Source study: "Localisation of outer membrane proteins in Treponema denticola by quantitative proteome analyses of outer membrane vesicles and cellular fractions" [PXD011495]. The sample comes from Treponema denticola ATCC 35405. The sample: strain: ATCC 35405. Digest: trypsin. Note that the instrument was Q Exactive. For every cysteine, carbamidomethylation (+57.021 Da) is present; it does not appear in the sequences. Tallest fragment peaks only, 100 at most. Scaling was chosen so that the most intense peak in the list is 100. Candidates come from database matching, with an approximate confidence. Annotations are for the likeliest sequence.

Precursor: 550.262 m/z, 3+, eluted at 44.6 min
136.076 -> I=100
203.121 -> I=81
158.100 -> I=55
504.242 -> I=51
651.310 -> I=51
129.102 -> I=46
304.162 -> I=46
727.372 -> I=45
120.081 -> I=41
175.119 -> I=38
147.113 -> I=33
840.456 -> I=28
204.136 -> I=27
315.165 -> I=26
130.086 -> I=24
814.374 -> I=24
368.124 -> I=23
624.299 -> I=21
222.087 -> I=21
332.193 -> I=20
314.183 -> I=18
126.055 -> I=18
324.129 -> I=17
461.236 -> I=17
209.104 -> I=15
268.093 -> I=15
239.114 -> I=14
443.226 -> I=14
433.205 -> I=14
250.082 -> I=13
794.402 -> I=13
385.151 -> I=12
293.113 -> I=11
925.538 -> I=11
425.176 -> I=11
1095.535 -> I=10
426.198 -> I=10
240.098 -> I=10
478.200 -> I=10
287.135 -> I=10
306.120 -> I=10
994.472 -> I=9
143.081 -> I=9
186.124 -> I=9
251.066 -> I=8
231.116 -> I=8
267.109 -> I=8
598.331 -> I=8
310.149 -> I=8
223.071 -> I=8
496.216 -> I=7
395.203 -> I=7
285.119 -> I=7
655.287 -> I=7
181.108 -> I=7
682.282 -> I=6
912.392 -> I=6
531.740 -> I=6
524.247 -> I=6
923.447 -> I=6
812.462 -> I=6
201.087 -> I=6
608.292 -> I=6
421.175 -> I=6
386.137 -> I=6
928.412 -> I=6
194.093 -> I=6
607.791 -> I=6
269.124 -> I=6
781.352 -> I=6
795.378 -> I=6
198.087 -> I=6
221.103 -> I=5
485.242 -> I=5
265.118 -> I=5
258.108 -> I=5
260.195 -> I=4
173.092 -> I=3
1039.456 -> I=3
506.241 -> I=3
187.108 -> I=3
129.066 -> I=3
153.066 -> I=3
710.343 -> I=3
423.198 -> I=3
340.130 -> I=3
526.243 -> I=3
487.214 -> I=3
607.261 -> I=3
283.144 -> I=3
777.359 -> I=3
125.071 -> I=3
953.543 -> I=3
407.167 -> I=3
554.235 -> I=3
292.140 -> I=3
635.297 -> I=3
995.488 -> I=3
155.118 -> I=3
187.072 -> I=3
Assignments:
imm(Y) 136.076
a2 203.121
b10-H2O++ 504.242
y1-H2O 129.102
y1 147.113
y2 204.136
y3-NH3 315.165
y1-NH3 130.086
y5 624.299
y3 332.193
y3-H2O 314.183
internal DAH 324.129
y4 461.236
y4-H2O 443.226
y7 794.402
internal DAHT 425.176
y10 1095.535
internal AEG-H2O 240.098
y2-H2O 186.124
b2 231.116
internal AHT 310.149
b6 655.287
b9 912.392
y8 923.447
y11-NH3++ 608.292
internal YEQ 421.175
y11-H2O++ 607.791
internal AEG 258.108
y2-NH3 187.108
internal VDAH 423.198
a5 526.243
b5 554.235
internal AHT-H2O 292.140
Peptide call: MVDAHTAEGLYEQGK
Probability correct: 0.99
Alternatives: none in contention
PTMs: none | Elemental formula: C70H109N19O25S | Calculated monoisotopic mass: 1647.7563 Da | Share of listed intensity explained: 45% | Bond coverage: 11 of 14 | Protein match: Glycine reductase complex protein GrdC (grdC, Q73R51) | Residues: 152-166 | Taxon: Treponema denticola | Observed mass: 1647.764 Da | Residues the ladder does not order: M1-V2, D3-H5
Looks chimeric with: RQEALELIK/2 at m/z 550.33, with y2 260.195, b5 598.331, b6 727.372, b7 840.456, b8 953.543